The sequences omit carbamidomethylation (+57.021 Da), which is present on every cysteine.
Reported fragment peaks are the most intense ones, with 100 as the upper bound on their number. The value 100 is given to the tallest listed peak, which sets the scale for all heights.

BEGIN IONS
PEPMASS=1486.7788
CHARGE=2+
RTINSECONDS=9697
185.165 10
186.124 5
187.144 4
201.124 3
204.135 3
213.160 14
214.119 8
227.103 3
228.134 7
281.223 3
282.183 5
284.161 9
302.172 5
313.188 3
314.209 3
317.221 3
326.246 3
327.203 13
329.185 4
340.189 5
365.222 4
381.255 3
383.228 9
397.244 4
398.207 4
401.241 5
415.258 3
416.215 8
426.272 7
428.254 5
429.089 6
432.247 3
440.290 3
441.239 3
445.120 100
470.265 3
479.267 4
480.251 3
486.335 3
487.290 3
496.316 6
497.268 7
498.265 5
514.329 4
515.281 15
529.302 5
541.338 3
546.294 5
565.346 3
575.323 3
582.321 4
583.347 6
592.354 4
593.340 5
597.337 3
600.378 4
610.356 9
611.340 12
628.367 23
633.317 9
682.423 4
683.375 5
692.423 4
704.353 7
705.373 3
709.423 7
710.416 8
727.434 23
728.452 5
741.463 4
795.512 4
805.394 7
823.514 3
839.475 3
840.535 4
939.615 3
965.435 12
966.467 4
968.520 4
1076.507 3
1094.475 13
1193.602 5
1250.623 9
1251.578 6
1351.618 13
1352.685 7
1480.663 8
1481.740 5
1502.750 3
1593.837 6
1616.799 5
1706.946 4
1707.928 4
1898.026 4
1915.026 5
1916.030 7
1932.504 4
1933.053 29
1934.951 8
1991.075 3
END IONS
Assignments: y2 (204.135) | y3 (317.221) | y4 (432.247) | y5 (546.294) | y6 (633.317) | y7 (704.353) | y8 (805.394) | y9 (965.435) | y10 (1094.475) | y13 (1351.618) | y14 (1480.663) | b2 (213.160) | b4 (401.241) | b5 (514.329) | b6 (628.367) | b7 (727.434) | b8 (840.535) | y2-H2O (186.124) | b3-H2O (282.183) | b4-H2O (383.228) | b5-H2O (496.316) | b6-H2O (610.356) | b6-NH3 (611.340) | b7-H2O (709.423) | b7-NH3 (710.416) | b19-NH3 (1991.075) | a2 (185.165) | int LST-H2O (284.161) | int LST (302.172) | int LVT (314.209) | int LNV (327.203) | int TLN (329.185) | int PEL (340.189) | int LSTL (415.258) | int STLN (416.215) | int NVLV (426.272) | int TLNV (428.254) | int LNVL (440.290)
Best match: VLSTLNVLVTPELLETGVECTASNDLGK (prob. 0.99)
Elemental formula: C128H218N32O46S; Calculated mass: 2971.5424 Da; Precursor mass error: +0.2 ppm; Cleavages seen: 17 of 27; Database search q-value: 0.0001; Protein: Cell surface glycoprotein MUC18 (MCAM, P43121); Species: Homo sapiens; Precursor neutral mass: 2971.543 Da

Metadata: Sample from Homo sapiens. Proteins were subjected to digestion with trypsin. Precursors were fragmented using HCD; instrument: LTQ.